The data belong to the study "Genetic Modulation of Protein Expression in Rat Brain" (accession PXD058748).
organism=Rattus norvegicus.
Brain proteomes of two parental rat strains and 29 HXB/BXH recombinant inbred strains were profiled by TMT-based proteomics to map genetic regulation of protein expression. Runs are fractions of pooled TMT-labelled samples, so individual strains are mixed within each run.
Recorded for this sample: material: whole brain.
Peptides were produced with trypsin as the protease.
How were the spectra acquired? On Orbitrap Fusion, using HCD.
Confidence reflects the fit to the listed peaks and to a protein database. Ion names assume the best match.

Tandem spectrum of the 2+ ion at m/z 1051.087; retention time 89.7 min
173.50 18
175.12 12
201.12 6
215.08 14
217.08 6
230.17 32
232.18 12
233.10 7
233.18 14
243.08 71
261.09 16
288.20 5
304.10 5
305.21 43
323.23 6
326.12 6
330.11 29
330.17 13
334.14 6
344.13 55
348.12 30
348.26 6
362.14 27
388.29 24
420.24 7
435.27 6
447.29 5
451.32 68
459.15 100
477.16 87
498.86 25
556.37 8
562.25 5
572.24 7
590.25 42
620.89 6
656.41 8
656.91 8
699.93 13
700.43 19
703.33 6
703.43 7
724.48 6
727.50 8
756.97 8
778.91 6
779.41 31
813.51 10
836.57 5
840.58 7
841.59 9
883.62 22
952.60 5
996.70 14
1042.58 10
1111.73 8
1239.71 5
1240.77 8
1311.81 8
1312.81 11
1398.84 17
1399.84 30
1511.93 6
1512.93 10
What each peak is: 451.32 y1, 883.62 y2, 996.70 y3, 1111.73 y4, 1240.77 y5, 1311.81 y6, 656.41 y6 2+, 1398.84 y7, 699.93 y7 2+, 1511.93 y8, 261.09 b2, 362.14 b3, 477.16 b4, 590.25 b5, 703.33 b6, 243.08 b2-H2O, 344.13 b3-H2O, 459.15 b4-H2O, 572.24 b5-H2O, 233.10 a2, 334.14 a3, 562.25 a5, 1042.58 prec-NH3 2+, 201.12 internal-LS, 217.08 internal-TD, 330.11 internal-MTD-H2O, 330.17 internal-TDL, 348.12 internal-MTD, 305.21 intact tag, 656.91 y6 2+ isotope, 700.43 y7 2+ isotope, 1312.81 y6 isotope, 1512.93 y8 isotope
Top candidate: [Acetyl]-SMTDLLSAEDIK[TMTpro]K[TMTpro] (0.99)
Formula: C79[13C]14H159N17[15N]4O30S
Calculated monoisotopic mass: 2100.1634 Da
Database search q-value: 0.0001
Species: Rattus norvegicus
Observed mass: 2100.159 Da
Stretches of unproven order: S1-M2